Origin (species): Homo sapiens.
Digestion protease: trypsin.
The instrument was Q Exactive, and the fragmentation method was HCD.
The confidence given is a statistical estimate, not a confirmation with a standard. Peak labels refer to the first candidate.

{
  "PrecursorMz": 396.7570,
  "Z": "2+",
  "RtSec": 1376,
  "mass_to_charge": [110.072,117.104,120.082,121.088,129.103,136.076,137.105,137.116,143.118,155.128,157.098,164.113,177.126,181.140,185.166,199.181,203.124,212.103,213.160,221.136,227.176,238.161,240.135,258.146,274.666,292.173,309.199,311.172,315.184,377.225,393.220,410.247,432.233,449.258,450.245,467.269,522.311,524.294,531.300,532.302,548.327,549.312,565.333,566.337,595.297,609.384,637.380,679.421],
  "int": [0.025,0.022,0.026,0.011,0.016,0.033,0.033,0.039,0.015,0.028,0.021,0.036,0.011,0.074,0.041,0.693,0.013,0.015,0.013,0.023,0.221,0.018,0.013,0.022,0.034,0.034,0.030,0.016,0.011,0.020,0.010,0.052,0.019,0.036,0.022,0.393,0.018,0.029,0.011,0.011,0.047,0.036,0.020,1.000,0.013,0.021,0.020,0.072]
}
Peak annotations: y1 = 181.140, y2 = 238.161, y3 = 309.199, y4 = 410.247, y5 = 467.269, y6 = 566.337, y7 = 679.421, b2 = 227.176, y1-NH3 = 164.113, y2-NH3 = 221.136, y3-NH3 = 292.173, y4-NH3 = 393.220, y5-H2O = 449.258, y5-NH3 = 450.245, y6-H2O = 548.327, y6-NH3 = 549.312, y6-H2O 2+ = 274.666, a2 = 199.181, internal VG-CO = 129.103, internal VG = 157.098, internal IV-CO = 185.166, internal IV = 213.160, internal VGT-H2O = 240.135, internal VGT = 258.146
Best hit: LIVGTAGR(+6)
Estimated confidence: 99%
Modified residues: a heavy SILAC label on R8; Precursor mass error: +4.3 ppm; Share of listed intensity explained: 86%; Backbone bonds with an ion: 7 of 7; Source protein: Mitotic checkpoint protein BUB3 (BUB3, O43684); Protein's organism: Homo sapiens; Measured neutral mass: 791.499 Da